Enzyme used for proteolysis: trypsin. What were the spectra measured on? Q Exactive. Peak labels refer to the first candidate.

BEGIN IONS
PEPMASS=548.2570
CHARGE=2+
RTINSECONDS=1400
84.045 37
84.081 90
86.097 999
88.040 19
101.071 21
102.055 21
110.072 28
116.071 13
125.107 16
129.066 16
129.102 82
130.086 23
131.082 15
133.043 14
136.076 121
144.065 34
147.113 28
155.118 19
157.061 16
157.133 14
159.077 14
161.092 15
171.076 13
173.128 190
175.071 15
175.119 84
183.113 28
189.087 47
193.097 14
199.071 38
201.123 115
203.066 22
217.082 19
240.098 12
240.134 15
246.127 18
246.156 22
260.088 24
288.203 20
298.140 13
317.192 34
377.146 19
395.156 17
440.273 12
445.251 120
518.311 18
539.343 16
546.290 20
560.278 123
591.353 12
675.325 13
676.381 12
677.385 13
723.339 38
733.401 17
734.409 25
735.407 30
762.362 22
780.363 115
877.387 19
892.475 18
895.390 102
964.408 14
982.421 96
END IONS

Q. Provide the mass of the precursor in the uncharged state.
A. 1094.499 Da, obtained as 2 × (m/z − 1.00728).

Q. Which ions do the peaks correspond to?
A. 84.045 is Imm-Q-NH3, 86.097 is Imm-L/I, 88.040 is Imm-D, 101.071 is Imm-Q, 136.076 is Imm-Y, 173.128 is a2, 175.071 is int(SD-CO), 175.119 is y1, 183.113 is b2-H2O, 201.123 is b2, 203.066 is int(SD), 246.156 is y2, 260.088 is int(SDG), 298.140 is b3-H2O, 317.192 is y3, 445.251 is y4, 560.278 is y5, 723.339 is y6, 780.363 is y7, 877.387 is y8-H2O, 895.390 is y8, 964.408 is y9-H2O, 982.421 is y9

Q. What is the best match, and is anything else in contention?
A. ISDGYDQAAR 0.99